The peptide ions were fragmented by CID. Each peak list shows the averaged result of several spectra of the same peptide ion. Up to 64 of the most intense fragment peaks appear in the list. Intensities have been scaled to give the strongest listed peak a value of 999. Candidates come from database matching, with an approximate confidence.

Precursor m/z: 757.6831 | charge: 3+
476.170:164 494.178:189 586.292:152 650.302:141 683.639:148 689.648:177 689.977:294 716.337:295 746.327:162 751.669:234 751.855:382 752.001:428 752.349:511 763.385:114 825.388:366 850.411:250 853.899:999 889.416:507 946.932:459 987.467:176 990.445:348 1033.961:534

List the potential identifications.
GFSSDAGFAMEAIHSLSASETR, probability 99%

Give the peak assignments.
b(5)-H2O: 476.170
b(5): 494.178
y(11)++: 586.292
y(6): 650.302
y(20)+++: 689.648
y(20)+++ iso1: 689.977
y(13)++: 716.337
parent-H2O+++: 751.669
y(14)++: 751.855
parent-NH3+++: 752.001
y(14)++ iso1: 752.349
y(7): 763.385
y(15)++: 825.388
y(8): 850.411
y(16)++: 853.899
y(17)++: 889.416
y(18)++: 946.932
y(9): 987.467
y(19)++: 990.445
y(20)++: 1033.961